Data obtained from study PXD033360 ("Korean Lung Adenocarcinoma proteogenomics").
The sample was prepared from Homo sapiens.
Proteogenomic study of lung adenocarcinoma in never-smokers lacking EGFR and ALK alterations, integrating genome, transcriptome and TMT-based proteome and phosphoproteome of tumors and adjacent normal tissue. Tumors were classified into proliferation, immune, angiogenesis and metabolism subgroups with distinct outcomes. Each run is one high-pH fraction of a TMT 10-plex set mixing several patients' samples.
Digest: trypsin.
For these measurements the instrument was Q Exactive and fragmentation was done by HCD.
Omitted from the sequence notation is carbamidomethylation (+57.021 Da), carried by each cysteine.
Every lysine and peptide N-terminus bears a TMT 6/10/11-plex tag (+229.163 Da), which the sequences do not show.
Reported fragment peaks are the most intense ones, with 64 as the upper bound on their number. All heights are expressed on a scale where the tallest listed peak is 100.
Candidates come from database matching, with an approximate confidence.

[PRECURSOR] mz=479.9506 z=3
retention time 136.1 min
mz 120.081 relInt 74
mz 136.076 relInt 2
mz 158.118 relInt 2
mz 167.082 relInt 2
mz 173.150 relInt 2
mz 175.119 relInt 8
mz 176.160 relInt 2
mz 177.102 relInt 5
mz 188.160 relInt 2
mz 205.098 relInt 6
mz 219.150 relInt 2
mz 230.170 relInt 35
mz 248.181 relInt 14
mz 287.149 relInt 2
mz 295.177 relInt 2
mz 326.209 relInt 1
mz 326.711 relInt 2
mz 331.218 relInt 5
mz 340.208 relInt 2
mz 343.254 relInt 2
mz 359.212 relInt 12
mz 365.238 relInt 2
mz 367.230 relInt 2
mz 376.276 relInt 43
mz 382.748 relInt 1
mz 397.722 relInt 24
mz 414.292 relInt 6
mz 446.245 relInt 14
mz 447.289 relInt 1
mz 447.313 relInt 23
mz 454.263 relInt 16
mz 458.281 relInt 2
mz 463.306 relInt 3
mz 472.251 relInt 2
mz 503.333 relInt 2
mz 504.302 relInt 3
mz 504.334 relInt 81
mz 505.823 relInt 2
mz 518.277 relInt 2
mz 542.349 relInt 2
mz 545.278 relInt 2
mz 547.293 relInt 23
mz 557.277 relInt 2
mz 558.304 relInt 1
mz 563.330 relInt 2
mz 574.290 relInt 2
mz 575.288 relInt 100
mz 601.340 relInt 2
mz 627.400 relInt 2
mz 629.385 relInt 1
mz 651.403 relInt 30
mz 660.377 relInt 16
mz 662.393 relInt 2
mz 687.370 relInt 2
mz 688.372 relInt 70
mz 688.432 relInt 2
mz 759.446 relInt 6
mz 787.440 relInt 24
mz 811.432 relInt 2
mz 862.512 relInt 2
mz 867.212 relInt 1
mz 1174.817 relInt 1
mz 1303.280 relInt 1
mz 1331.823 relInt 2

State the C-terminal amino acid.
Residue: lysine (K).

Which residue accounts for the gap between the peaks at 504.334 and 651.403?
Taking the difference yields 147.069, in agreement with phenylalanine (F), residue mass 147.068.

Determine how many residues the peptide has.
9 residues.

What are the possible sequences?
ESELVFGAK
Confidence in the match: near certain

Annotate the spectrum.
m/z 120.081: F immonium
m/z 177.102: int. FG-CO
m/z 205.098: int. FG
m/z 230.170: cleaved tag
m/z 326.209: y4++
m/z 331.218: a1
m/z 359.212: b1
m/z 367.230: y5-NH3++
m/z 376.276: y1
m/z 446.245: b2
m/z 447.313: y2
m/z 504.334: y3
m/z 547.293: a3
m/z 557.277: b3-H2O
m/z 575.288: b3
m/z 651.403: y4
m/z 660.377: a4
m/z 688.372: b4
m/z 759.446: a5
m/z 787.440: b5

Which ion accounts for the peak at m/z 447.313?
The peak at m/z 447.313 is the ion y2, which here means the last 2 residues (AK), charge 1+.